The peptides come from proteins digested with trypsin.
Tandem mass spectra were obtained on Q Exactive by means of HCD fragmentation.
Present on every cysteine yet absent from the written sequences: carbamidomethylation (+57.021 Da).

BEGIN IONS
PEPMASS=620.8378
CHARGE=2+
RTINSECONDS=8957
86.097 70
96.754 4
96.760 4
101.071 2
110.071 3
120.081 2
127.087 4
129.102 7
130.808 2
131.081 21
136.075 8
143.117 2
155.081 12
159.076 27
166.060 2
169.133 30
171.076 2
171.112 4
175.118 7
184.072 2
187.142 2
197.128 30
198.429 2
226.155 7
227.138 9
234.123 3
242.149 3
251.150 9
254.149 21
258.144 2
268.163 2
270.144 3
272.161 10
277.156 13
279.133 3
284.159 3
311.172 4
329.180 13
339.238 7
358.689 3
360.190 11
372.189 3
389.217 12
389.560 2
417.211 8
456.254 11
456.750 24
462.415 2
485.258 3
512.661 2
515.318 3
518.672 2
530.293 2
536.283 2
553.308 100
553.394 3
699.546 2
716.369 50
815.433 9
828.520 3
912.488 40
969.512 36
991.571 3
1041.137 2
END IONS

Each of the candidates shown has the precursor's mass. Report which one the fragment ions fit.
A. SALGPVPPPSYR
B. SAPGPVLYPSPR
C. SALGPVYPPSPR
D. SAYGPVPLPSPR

Candidate C.

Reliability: very high
Explained peaks:
86.097: Imm-L/I
127.087: int. GP-CO
131.081: a(2)
136.075: Imm-Y
143.117: int. LG-CO
155.081: int. GP
159.076: b(2)
169.133: int. PV-CO
171.112: int. LG
175.118: y(1)
197.128: int. PV
242.149: int. ALG
254.149: b(3)-H2O
268.163: int. LGP
272.161: b(3)
311.172: b(4)-H2O
329.180: b(4)
358.689: y(6)++
360.190: int. PVY
417.211: int. GPVY
456.254: y(4)
456.750: y(8)++
485.258: y(9)++
536.283: y(5)-NH3
553.308: y(5)
716.369: y(6)
815.433: y(7)
912.488: y(8)
969.512: b(10)